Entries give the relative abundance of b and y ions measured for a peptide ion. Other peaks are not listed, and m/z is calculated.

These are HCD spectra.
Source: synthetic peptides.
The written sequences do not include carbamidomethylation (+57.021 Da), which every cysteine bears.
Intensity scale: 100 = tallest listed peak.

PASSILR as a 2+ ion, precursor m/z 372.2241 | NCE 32
169.097 (19) "b2+";
175.119 (25) "y1+";
256.129 (2) "b3+";
288.203 (4) "y2+";
343.161 (1) "b4+";
401.287 (4) "y3+";
488.319 (12) "y4+";
575.351 (81) "y5+";
646.388 (100) "y6+"

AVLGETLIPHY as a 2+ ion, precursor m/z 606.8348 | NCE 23
171.113 (59) "b2+";
182.081 (1) "y1+";
284.197 (29) "b3+";
319.140 (9) "y2+";
341.218 (10) "b4+";
416.193 (95) "y3+";
436.729 (3) "y7++";
465.240 (1) "y8++";
470.261 (16) "b5+";
516.298 (2) "b10++";
521.782 (100) "y9++";
529.277 (55) "y4+";
571.309 (18) "b6+";
571.316 (18) "y10++";
642.361 (22) "y5+";
684.393 (22) "b7+";
743.409 (42) "y6+";
797.477 (15) "b8+";
872.451 (18) "y7+";
929.473 (82) "y8+";
1031.588 (1) "b10+";
1042.557 (56) "y9+"

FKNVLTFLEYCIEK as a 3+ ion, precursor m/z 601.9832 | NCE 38
147.113 (31) "y1+";
276.155 (37) "y2+";
352.211 (4) "b6++";
356.670 (3) "y5++";
389.239 (48) "y3+";
425.745 (2) "b7++";
489.282 (25) "b4+";
549.270 (64) "y4+";
551.268 (4) "y8++";
602.366 (24) "b5+";
703.414 (21) "b6+";
712.333 (94) "y5+";
841.376 (100) "y6+";
850.482 (22) "b7+";
954.460 (46) "y7+";
963.566 (1) "b8+";
1101.529 (8) "y8+";
1202.576 (5) "y9+"

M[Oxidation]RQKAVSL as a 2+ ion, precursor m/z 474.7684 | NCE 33
132.102 (24) "y1+";
219.134 (100) "y2+";
280.652 (9) "b4++";
304.144 (7) "b2+";
316.171 (51) "b5++";
318.202 (6) "y3+";
365.705 (63) "b6++";
389.239 (1) "y4+";
401.251 (1) "y7++";
409.221 (19) "b7++";
432.202 (10) "b3+";
517.334 (1) "y5+";
560.297 (26) "b4+";
631.334 (54) "b5+";
645.393 (2) "y6+";
730.403 (42) "b6+";
817.435 (3) "b7+"

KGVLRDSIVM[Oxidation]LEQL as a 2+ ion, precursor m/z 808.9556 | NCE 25
132.102 (1) "y1+";
186.124 (1) "b2+";
260.160 (22) "y2+";
285.192 (2) "b3+";
389.203 (8) "y3+";
398.276 (2) "b4+";
484.798 (1) "b9++";
502.287 (6) "y4+";
554.377 (3) "b5+";
558.316 (16) "b10++";
614.858 (24) "b11++";
649.323 (9) "y5+";
669.404 (9) "b6+";
679.379 (65) "b12++";
743.408 (100) "b13++";
744.908 (2) "y13++";
748.391 (6) "y6+";
756.436 (2) "b7+";
869.520 (14) "b8+";
948.507 (2) "y8+";
968.589 (22) "b9+";
1115.624 (10) "b10+";
1219.635 (1) "y10+";
1228.708 (9) "b11+";
1332.719 (1) "y11+";
1357.751 (14) "b12+";
1488.809 (1) "y13+"

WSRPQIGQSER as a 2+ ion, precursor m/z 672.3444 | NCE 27
175.119 (52) "y1+";
430.220 (42) "b3+";
457.738 (9) "y8++";
527.273 (12) "b4+";
576.274 (10) "y5+";
655.331 (33) "b5+";
768.415 (7) "b6+";
914.469 (100) "y8+";
953.495 (10) "b8+";
1169.570 (48) "b10+"

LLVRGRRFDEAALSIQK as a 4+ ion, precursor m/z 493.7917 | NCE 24
147.113 (28) "y1+";
227.175 (6) "b2+";
275.171 (6) "y2+";
284.528 (1) "b7+++";
294.689 (2) "y5++";
371.893 (100) "b9+++";
388.255 (1) "y3+";
414.907 (16) "b10+++";
438.586 (7) "b11+++";
462.265 (11) "b12+++";
475.287 (20) "y4+";
499.960 (15) "b13+++";
528.970 (47) "b14+++";
557.336 (8) "b9++";
566.665 (17) "b15+++";
582.664 (16) "y15+++";
588.372 (4) "y5+";
609.351 (43) "b16+++";
620.359 (2) "y16+++";
621.857 (2) "b10++";
692.894 (4) "b12++";
730.446 (4) "y7+";
749.436 (2) "b13++";
792.952 (7) "b14++";
849.494 (10) "b15++";
859.488 (15) "y8+"

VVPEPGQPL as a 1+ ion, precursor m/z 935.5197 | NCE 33
132.102 (4) "y1+";
199.144 (4) "b2+";
229.155 (38) "y2+";
296.197 (2) "b3+";
357.213 (4) "y3+";
414.235 (1) "y4+";
425.239 (2) "b4+";
511.287 (100) "y5+";
579.314 (1) "b6+";
640.330 (2) "y6+";
707.372 (7) "b7+";
737.383 (27) "y7+";
836.451 (1) "y8+"

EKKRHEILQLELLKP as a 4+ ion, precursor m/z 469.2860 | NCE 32
116.071 (11) "y1+";
179.128 (1) "y3++";
227.138 (2) "b5+++";
235.670 (4) "y4++";
244.166 (33) "y2+";
258.145 (1) "b2+";
307.847 (1) "b7+++";
340.204 (1) "b5++";
345.542 (5) "b8+++";
356.734 (1) "y6++";
357.250 (12) "y3+";
388.228 (10) "b9+++";
404.725 (2) "b6++";
425.923 (1) "b10+++";
461.267 (25) "b7++";
470.334 (27) "y4+";
517.809 (66) "b8++";
542.341 (1) "b4+";
581.838 (100) "b9++";
599.376 (15) "y5+";
638.380 (34) "b10++";
679.400 (1) "b5+";
702.902 (12) "b11++";
712.460 (3) "y6+";
759.444 (3) "b12++";
808.442 (2) "b6+";
921.526 (3) "b7+";
1034.611 (3) "b8+";
1162.669 (1) "b9+"